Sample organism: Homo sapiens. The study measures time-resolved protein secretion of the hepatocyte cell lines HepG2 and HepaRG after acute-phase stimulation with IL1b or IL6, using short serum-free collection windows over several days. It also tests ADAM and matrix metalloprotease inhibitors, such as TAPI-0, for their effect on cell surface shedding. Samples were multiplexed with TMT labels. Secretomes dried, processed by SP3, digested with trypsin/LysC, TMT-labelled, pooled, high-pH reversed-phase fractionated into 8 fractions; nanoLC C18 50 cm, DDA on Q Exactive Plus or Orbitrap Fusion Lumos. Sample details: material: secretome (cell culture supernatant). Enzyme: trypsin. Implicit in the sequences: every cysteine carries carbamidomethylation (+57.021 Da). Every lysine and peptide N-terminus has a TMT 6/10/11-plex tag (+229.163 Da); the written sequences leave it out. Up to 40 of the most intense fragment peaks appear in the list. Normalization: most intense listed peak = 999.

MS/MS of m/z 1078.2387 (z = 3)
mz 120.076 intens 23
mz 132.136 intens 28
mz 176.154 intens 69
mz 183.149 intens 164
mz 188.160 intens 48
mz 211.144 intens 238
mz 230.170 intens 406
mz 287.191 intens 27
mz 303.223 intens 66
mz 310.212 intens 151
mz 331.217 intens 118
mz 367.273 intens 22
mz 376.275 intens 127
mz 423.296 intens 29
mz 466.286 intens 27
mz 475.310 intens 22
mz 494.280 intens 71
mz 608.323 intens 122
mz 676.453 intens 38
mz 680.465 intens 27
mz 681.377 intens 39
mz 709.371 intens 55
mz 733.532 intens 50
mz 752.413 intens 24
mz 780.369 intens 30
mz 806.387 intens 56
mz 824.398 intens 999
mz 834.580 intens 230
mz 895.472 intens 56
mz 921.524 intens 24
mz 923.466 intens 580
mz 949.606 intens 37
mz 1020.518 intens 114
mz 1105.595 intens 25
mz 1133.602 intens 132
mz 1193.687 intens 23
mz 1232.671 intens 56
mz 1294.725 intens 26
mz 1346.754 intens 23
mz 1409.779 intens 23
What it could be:
#1 TYNTDVPLVLMNSFNTDEDTKK - 0.99
Matched intensity: 90%
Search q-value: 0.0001
Species: Homo sapiens
Neutral mass: 3231.694 Da
Order taken from the database: L10-N15, T16-E18
Annotated peaks: 183.149 internal-PL-CO; 211.144 internal-PL; 230.170 tag ion; 303.223 a1; 310.212 internal-VPL; 331.217 b1; 367.273 y2²⁺; 376.275 y1; 423.296 internal-PLVL; 466.286 a2; 475.310 y4²⁺; 494.280 b2; 608.323 b3; 681.377 a4; 709.371 b4; 733.532 y2; 806.387 b5-H2O; 824.398 b5; 834.580 y3; 895.472 a6; 923.466 b6; 949.606 y4; 1020.518 b7; 1133.602 b8; 1232.671 b9; 1294.725 y7